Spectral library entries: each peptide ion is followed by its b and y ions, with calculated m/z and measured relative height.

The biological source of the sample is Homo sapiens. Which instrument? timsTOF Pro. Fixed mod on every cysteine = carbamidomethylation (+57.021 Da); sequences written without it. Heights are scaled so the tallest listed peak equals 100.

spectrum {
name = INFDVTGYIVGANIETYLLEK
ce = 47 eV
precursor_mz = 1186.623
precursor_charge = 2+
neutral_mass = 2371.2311
Ion m/z|INTENSITY|annotation
228.134|23|b2
389.239|56|y3
490.230|56|b4
502.324|43|y4
589.298|59|b5
665.387|50|y5
690.346|52|b6
747.367|42|b7
766.435|49|y6
895.477|37|y7
910.430|60|b8
1008.561|20|y8
1023.515|38|b9
1122.583|49|b10
1122.604|100|y9
1179.604|32|b11
1193.641|31|y10
1250.642|52|b12
1250.663|30|y11
1349.731|5|y12
1462.815|38|y13
1477.769|26|b14
1682.900|26|y15
}

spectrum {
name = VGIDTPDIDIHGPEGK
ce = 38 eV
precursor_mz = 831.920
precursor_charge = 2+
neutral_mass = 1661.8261
Ion m/z|INTENSITY|annotation
270.181|100|b3
385.208|61|b4
486.256|34|b5
487.251|50|y5
624.310|56|y6
698.336|36|b7
737.394|44|y7
852.421|47|y8
926.447|37|b9
965.505|24|y9
1177.585|55|y11
1393.659|14|y13
}

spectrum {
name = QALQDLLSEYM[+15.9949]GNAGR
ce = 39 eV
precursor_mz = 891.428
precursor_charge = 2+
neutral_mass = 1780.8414
Ion m/z|INTENSITY|annotation
441.246|100|b4
474.242|82|y5
669.357|52|b6
784.341|58|y7
869.473|64|b8
913.383|35|y8
998.515|96|b9
1000.415|71|y9
1113.499|72|y10
1161.579|25|b10
1226.583|22|y11
1341.610|69|y12
}

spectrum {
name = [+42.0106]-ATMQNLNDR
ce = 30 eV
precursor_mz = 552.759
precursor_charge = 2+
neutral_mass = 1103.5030
Ion m/z|INTENSITY|annotation
404.189|97|y3
517.273|54|y4
631.316|30|y5
759.374|60|y6
890.415|87|y7
991.463|100|y8
}